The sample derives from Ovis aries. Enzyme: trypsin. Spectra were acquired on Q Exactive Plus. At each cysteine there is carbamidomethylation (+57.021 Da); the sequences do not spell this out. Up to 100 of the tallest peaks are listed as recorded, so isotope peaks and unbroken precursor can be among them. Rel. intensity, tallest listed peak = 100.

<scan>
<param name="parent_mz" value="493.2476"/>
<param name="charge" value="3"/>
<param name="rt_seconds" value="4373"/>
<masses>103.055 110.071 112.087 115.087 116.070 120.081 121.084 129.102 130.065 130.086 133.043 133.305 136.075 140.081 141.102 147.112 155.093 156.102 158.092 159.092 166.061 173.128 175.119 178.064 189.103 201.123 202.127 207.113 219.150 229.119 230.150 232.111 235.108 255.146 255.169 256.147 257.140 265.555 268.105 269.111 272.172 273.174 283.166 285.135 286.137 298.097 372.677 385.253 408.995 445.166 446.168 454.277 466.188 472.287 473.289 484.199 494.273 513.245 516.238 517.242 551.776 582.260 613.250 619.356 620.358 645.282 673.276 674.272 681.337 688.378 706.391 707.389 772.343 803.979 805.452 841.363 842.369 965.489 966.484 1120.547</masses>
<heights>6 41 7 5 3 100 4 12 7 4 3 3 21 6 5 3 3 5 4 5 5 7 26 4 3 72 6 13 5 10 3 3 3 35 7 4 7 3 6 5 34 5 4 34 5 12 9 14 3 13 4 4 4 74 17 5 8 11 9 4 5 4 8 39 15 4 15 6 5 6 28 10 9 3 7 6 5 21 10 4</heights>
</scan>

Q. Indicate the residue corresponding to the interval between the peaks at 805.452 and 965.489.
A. That is a gap of 160.037, so it matches cysteine (C) with carbamidomethylation (residue mass 160.031).

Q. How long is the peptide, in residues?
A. Number of residues: 12.

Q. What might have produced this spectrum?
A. DLFHCVSFSLPR, probability 99%

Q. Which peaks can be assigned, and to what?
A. 110.071 [imm H], 112.087 [imm R-NH3], 120.081 [imm F], 121.084 [imm F iso1], 133.043 [imm C(cam)], 158.092 [y1-NH3], 175.119 [y1], 201.123 [a2], 202.127 [a2 iso1], 207.113 [internal-SF-CO], 229.119 [b2], 235.108 [internal-SF], 255.146 [y2-NH3], 256.147 [y2-NH3 iso1], 257.140 [internal-FH-CO], 272.172 [y2], 273.174 [y2 iso1], 285.135 [internal-FH], 286.137 [internal-FH iso1], 298.097 [internal-HC], 385.253 [y3], 445.166 [internal-FHC], 446.168 [internal-FHC iso1], 454.277 [y4-H2O], 472.287 [y4], 473.289 [y4 iso1], 484.199 [internal-HCVS], 513.245 [b4], 551.776 [y9^2], 619.356 [y5], 620.358 [y5 iso1], 645.282 [a5], 673.276 [b5], 688.378 [y6-H2O], 706.391 [y6], 707.389 [y6 iso1], 772.343 [b6], 805.452 [y7], 841.363 [b7-H2O], 842.369 [b7-H2O iso1], 965.489 [y8], 966.484 [y8 iso1]

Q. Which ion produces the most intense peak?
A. Ion imm F is the peak at m/z 120.081: the immonium ion of phenylalanine.

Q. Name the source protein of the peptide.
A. Alpha-2-macroglobulin (JEQ12_014972, A0A836D4P6), residues 82 to 93 (not unique: other genes encoding it, 1).

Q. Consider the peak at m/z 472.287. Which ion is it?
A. At m/z 472.287: y4, corresponding to the last 4 residues (SLPR), charge 1+.

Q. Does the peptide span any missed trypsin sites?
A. The peptide contains none.